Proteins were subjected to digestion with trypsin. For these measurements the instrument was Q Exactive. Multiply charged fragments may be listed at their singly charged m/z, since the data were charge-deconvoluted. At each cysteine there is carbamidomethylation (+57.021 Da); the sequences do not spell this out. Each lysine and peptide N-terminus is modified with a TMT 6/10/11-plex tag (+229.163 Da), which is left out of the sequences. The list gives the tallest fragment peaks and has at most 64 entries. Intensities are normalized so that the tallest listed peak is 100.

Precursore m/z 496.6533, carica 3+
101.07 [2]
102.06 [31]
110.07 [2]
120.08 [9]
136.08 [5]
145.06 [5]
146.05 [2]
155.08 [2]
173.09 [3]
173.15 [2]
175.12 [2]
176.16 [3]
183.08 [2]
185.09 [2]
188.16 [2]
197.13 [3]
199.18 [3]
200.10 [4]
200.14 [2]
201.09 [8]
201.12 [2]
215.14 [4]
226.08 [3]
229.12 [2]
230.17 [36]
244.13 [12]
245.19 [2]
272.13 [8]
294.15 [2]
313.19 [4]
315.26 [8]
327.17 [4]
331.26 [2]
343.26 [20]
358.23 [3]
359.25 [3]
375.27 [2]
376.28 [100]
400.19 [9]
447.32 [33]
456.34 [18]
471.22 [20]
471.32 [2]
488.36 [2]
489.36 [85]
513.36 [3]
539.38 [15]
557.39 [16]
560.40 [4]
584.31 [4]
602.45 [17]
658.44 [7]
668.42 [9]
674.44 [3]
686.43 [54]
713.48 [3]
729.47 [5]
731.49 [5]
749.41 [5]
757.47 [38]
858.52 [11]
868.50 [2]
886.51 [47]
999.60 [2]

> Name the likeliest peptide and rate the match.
{"LLTEAEILK": "secure"}

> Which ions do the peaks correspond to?
y1 376.28, y2 489.36, y2++ 245.19, y3 602.45, y4 731.49, b1 343.26, b2 456.34, b3 557.39, b4 686.43, b5 757.47, b6 886.51, b7 999.60, y1-NH3 359.25, y4-H2O 713.48, b3-H2O 539.38, b4-H2O 668.42, b6-H2O 868.50, a1 315.26, a4 658.44, a5 729.47, a6 858.52, EA-CO internal 173.09, EA-H2O internal 183.08, LT-H2O internal 197.13, EA internal 201.09, LT internal 215.14, imm. E 102.06, intact tag 230.17

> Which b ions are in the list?
b1, b2, b3, b4, b5, b6 and b7.

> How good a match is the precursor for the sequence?
The m/z calculates to 496.6532, so the error is +0.3 ppm.